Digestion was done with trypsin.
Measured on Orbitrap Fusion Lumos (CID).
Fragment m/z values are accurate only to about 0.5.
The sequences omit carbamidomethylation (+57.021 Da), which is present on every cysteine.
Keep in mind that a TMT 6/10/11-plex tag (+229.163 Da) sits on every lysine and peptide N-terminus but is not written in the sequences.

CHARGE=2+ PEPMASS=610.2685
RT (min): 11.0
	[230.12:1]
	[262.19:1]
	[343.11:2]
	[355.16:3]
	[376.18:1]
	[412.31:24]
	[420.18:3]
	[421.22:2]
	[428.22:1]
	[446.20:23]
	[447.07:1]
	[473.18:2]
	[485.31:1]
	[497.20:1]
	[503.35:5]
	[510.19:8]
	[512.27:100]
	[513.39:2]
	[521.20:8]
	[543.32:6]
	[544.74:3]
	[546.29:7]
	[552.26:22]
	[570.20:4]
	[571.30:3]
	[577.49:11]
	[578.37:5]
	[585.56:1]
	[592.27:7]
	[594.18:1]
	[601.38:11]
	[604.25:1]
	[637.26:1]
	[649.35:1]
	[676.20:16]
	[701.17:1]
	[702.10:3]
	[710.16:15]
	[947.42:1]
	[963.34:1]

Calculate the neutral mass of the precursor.
1218.522 Da. Working: subtract the proton mass 1.00728 from the m/z, then multiply by 2.

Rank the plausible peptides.
LS[Phospho]PS[Phospho]PSSR
ID confidence: 98%

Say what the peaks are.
{"b2-H3PO4+": 412.31, "y4+": 446.20, "y4+ iso1": 447.07, "b2+": 510.19, "prec-H2O++": 601.38, "b4-H3PO4+": 676.20, "y6+": 710.16, "b7-H3PO4+": 947.42}